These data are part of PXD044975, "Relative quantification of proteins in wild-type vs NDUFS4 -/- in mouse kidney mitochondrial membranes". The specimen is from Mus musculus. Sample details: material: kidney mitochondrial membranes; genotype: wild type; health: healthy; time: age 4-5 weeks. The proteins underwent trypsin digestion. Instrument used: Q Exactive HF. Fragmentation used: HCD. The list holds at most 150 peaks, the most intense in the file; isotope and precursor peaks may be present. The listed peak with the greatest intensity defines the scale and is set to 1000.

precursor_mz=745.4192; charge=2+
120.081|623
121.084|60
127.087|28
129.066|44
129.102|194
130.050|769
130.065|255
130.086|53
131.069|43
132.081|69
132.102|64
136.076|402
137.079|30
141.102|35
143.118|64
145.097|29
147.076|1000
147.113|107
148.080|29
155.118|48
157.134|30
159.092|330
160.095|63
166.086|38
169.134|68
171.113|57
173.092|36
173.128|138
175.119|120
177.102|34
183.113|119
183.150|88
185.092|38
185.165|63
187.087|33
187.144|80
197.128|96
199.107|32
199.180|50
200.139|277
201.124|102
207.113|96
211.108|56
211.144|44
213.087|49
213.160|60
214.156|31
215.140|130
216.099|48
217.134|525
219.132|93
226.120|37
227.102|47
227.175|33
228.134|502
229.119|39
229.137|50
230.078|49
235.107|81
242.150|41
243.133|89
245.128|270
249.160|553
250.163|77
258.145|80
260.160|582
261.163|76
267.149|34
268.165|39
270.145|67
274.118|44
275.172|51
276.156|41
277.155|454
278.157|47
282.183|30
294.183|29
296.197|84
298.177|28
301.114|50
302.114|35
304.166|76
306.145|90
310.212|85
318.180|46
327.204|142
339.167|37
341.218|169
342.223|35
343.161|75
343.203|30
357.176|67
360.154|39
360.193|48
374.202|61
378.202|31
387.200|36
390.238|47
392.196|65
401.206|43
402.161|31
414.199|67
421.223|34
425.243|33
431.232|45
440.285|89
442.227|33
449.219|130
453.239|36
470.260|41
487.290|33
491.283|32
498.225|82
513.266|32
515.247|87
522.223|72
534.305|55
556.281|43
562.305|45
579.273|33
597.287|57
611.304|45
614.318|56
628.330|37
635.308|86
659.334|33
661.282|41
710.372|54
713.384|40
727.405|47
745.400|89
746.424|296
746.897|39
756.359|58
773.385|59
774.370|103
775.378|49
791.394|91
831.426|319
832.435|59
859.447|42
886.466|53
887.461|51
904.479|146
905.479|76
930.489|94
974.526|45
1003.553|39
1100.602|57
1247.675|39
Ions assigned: y1+ +Q at 147.076; y2+ +L at 260.160; y3+ +N at 374.202; y4+ +L at 487.290; y10+ at 1100.602; b2+ +IY at 277.155; b3+ +L at 390.238; b4+ +T at 491.283; b7+ +ADN at 791.394; b8+ +L at 904.479; b9+ +V at 1003.553; y1-H2O+ at 129.066; y1-NH3+ at 130.050; y2-H2O+ at 242.150; y2-NH3+ at 243.133; y3-NH3+ at 357.176; y4-NH3+ at 470.260; b6-H2O+ at 659.334; b7-H2O+ at 773.385; b7-NH3+ at 774.370; b8-H2O+ at 886.466; a2+ at 249.160; int(ADN) at 301.114; int(NLV) at 327.204; int(LNL) at 341.218; int(DNL) at 343.161; int(YLT-H2O) at 360.193; int(YLT) at 378.202; int(LTAD) at 401.206; int(TADN) at 402.161; int(ADNL) at 414.199; int(NLVL) at 440.285; int(DNLV) at 442.227; immonium Y at 136.076; immonium Y isotope at 137.079; y1+ isotope at 148.080; a2+ isotope at 250.163; y2+ isotope at 261.163; b2+ isotope at 278.157; int(LNL) isotope at 342.223; b7-NH3+ isotope at 775.378; b8-H2O+ isotope at 887.461; b8+ isotope at 905.479
First choice: IYLTADNLVLNLQ [0.99]
PTMs: none | Monoisotopic mass: 1488.8188 Da | Matched intensity: 40% | Bonds covered: 9 of 12 | From protein: Prohibitin-2 (Phb2, O35129) | Taxon: Mus musculus | Neutral mass: 1488.824 Da | Peptide ends: one end was not made by the enzyme | Stretches of unproven order: I1-Y2, A5-N7